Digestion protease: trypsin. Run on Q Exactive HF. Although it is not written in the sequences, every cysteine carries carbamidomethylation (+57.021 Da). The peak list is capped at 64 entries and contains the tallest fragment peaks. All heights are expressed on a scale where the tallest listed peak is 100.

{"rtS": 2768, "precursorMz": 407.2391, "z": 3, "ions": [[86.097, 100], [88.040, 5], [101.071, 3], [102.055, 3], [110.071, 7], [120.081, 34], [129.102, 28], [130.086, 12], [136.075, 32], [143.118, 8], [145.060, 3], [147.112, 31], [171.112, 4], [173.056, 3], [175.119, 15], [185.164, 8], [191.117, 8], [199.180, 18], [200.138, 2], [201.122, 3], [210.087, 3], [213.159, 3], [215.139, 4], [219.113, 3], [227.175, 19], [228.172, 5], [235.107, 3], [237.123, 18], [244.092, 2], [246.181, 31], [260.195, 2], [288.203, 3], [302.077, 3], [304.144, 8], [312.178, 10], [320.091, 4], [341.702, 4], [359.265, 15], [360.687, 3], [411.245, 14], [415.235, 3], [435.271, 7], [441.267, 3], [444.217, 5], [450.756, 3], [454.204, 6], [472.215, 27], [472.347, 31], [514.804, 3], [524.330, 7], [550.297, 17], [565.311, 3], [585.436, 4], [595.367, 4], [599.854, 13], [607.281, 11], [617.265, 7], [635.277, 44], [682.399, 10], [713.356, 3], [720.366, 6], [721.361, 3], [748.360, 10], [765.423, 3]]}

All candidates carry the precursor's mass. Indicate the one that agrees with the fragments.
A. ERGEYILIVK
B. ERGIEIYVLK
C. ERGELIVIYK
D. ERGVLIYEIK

It is A, ERGEYILIVK. For the b and y ions, the match counts are 8 for A, 3 for B, 2 for C and 2 for D.

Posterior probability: 0.99
Peak labels: {"Imm-L/I": 86.097, "a1": 102.055, "y1-H2O": 129.102, "y1-NH3": 130.086, "Imm-Y": 136.075, "y1": 147.112, "int. IV-CO": 185.164, "int. IL-CO": 199.180, "int. IV": 213.159, "int. IL": 227.175, "y2-H2O": 228.172, "y2": 246.181, "y3": 359.265, "a4": 444.217, "b4-H2O": 454.204, "b4": 472.215, "y4": 472.347, "y5": 585.436, "a5": 607.281, "b5-H2O": 617.265, "b5": 635.277, "a6": 720.366, "b6": 748.360}